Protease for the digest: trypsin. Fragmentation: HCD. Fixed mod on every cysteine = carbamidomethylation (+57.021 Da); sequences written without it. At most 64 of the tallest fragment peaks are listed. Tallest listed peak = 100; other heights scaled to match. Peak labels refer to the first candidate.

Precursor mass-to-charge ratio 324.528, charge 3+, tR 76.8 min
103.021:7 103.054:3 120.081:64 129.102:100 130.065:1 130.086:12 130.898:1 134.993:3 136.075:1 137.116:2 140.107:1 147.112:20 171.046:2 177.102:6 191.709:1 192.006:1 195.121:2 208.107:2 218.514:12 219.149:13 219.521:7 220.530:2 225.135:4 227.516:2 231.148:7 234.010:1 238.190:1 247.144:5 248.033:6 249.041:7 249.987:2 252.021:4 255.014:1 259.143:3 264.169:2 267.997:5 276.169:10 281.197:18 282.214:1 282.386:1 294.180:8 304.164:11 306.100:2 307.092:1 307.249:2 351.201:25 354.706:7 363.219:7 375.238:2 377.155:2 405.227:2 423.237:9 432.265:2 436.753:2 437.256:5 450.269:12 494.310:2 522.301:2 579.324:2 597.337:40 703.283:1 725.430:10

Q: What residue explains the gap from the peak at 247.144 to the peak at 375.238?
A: Observed 128.094, residue mass 128.095, matched to lysine (K).

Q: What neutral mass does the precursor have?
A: 970.562 Da, the result of (m/z minus 1.00728) times 3.

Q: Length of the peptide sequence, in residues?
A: 8 residues.

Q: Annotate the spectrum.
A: 147.112 [y1]; 294.180 [y2]; 351.201 [y3]; 450.269 [y4]; 597.337 [y5]; 725.430 [y6]; 363.219 [y6 2+]; 436.753 [y7 2+]; 247.144 [b2]; 375.238 [b3]; 522.301 [b4]; 129.102 [y1-H2O]; 130.086 [y1-NH3]; 276.169 [y2-H2O]; 354.706 [y6-NH3 2+]; 219.149 [a2]; 494.310 [a4]; 304.164 [int(FVG)]; 423.237 [int(FKF)]; 120.081 [imm(F)]

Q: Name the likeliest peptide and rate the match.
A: VFKFVGFK - high, 99%

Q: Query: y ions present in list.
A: y1, y2, y3, y4, y5, y6 and y7.